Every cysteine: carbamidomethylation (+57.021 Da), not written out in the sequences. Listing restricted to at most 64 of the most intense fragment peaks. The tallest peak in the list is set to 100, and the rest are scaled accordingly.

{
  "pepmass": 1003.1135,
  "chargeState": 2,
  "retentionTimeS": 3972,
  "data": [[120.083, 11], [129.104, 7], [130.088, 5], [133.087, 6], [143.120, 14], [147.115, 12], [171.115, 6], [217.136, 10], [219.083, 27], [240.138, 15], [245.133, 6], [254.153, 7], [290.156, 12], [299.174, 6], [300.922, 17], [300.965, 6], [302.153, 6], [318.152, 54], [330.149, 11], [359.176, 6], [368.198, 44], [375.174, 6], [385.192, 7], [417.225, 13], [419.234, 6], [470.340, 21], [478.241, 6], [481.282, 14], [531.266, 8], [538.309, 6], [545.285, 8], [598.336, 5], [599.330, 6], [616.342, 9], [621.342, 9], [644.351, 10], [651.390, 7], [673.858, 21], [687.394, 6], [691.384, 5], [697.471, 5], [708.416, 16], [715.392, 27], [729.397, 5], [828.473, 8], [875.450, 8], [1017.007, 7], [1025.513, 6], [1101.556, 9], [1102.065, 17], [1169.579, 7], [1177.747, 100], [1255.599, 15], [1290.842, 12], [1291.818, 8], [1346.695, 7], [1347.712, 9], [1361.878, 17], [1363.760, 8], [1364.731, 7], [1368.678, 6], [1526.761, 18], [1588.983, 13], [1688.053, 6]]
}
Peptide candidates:
#1 M(ox)AVVGGIAIPGVNINLPIIK [99%]
Modifications: oxidation on M1
Molecular formula: C92H161N23O24S
Theoretical neutral mass: 2004.1806 Da
Error: +15.9 ppm
Explained intensity: 56%
Backbone bonds with an ion: 10 of 19
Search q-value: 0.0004
Measured neutral mass: 2004.212 Da
Order taken from the database: M1-A2, P10-I14, N15-L16, P17-I19
Annotated peaks:
  129.104 y1-H2O
  130.088 y1-NH3
  143.120 internal-AV-CO
  147.115 y1
  171.115 internal-AV
  219.083 b2
  254.153 b3-CH4SO
  290.156 a3
  299.174 internal-GGIA
  318.152 b3
  368.198 internal-PGVN
  417.225 b4
  470.340 y4
  481.282 internal-PGVNI
  531.266 b6
  644.351 b7
  651.390 b8-CH4SO
  687.394 a8
  697.471 y6
  715.392 b8
  828.473 b9
  1177.747 y11
  1290.842 y12
  1361.878 y13
  1688.053 y17

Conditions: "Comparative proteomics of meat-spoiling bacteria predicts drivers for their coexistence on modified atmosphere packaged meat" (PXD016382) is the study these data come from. Experimental condition: material: bacterial cells; medium: meat simulation medium; time: exponential growth phase. Protease for the digest: trypsin. Measured on Q Exactive HF-X (HCD).